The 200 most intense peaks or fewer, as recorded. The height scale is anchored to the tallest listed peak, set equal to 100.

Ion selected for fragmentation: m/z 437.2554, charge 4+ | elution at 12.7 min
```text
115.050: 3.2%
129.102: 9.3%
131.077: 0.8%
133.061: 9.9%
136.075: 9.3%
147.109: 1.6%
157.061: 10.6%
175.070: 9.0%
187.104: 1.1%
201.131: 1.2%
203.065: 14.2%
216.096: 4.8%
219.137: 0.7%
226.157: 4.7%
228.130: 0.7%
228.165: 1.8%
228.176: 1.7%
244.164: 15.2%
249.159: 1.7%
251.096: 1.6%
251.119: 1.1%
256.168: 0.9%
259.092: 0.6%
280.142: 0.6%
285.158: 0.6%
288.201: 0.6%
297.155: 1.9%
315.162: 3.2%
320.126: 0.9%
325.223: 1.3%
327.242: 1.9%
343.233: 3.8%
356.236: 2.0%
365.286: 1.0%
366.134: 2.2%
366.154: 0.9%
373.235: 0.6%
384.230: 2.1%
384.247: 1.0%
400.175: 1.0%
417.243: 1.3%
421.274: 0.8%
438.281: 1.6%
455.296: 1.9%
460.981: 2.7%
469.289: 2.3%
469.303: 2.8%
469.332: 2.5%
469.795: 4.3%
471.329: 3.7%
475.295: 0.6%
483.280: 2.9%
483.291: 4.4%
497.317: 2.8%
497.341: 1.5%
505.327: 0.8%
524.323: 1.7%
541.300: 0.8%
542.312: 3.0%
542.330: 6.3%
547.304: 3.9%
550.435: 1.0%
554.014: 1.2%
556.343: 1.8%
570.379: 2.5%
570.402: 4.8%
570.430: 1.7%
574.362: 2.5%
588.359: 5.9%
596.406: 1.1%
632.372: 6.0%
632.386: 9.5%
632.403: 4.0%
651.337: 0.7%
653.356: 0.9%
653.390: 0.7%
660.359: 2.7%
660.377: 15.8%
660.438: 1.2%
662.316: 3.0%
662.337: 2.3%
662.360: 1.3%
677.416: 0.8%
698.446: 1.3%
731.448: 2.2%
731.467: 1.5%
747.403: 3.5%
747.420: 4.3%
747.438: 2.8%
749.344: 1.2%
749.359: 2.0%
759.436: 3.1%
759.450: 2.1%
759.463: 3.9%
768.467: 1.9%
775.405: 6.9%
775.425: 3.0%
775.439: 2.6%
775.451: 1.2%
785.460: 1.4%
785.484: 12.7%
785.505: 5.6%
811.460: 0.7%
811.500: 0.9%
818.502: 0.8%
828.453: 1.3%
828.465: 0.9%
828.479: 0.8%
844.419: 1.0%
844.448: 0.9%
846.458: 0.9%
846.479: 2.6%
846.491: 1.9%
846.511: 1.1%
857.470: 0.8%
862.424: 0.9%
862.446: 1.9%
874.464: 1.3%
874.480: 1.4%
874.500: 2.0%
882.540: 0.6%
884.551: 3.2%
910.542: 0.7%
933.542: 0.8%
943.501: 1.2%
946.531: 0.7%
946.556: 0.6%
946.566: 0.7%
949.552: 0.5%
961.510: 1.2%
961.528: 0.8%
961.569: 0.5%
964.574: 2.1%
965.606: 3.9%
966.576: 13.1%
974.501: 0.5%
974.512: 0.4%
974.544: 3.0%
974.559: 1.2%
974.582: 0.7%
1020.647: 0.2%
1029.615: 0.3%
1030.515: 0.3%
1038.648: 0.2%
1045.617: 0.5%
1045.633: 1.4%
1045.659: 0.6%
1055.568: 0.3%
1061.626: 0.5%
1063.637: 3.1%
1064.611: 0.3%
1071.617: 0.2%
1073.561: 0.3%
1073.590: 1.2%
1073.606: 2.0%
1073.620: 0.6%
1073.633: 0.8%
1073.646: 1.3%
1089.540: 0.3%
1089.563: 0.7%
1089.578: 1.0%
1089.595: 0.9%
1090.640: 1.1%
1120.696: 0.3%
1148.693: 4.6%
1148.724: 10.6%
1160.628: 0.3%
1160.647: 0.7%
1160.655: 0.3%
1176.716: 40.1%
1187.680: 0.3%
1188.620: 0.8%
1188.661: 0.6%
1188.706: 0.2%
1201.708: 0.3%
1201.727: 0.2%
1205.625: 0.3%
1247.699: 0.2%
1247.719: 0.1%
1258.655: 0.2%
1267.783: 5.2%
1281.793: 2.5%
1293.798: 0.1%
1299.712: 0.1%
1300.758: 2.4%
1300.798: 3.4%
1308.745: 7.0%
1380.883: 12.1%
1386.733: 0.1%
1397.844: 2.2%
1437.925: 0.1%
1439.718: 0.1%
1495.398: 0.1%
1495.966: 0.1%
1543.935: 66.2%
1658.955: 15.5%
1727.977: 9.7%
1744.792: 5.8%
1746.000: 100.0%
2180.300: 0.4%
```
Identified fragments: 244.164 = y2 +PK, 343.233 = y3 +V, 471.329 = y4 +K, 570.402 = y5 +V, 698.446 = y6 +Q, 785.484 = y7 +S, 884.551 = y8 +V, 556.343 = y11^2 +GGI, 1267.783 = y12 +R, 1380.883 = y13 +I, 1543.935 = y14 +Y, 1658.955 = y15 +D, 203.065 = b2 +SD, 366.134 = b3 +Y, 749.359 = b7, 862.446 = b8 +I, 961.510 = b9 +V, 129.102 = y1-H2O, 325.223 = y3-H2O, 768.467 = y7-NH3, 384.247 = y7-H2O^2, 844.419 = b8-H2O, 943.501 = b9-H2O, 1030.515 = b10-H2O, 1258.655 = b12-NH3, 1386.733 = b13-NH3, 175.070 = a2, 455.296 = internal QVKV, 136.075 = Y immonium
Match: SDYIRGGIVSQVKVPK
Estimated probability: 99%
Elemental formula: C78H132N22O23 | Monoisotopic mass: 1744.9836 Da | Precursor mass error: +5.1 ppm | Explained intensity: 30% | Cleavages seen: 13 of 15 | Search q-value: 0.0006 | Neutral mass: 1744.992 Da | Residues whose order the peaks leave open: P15-K16

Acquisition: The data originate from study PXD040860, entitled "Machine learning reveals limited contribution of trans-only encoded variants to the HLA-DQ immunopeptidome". The sample was obtained from Homo sapiens. The sample: run type: fraction series; strain: IHW09090; material: HLA-homozygous B lymphoblastoid cells; medium: RPMI with 15% fetal bovine serum and sodium pyruvate; extract: HLA-DQ-bound peptides (SPVL3 antibody affinity eluate); fraction: RP-HPLC fraction 19. Sample preparation did not include digestion with a protease. Instrument of acquisition: TripleTOF 5600.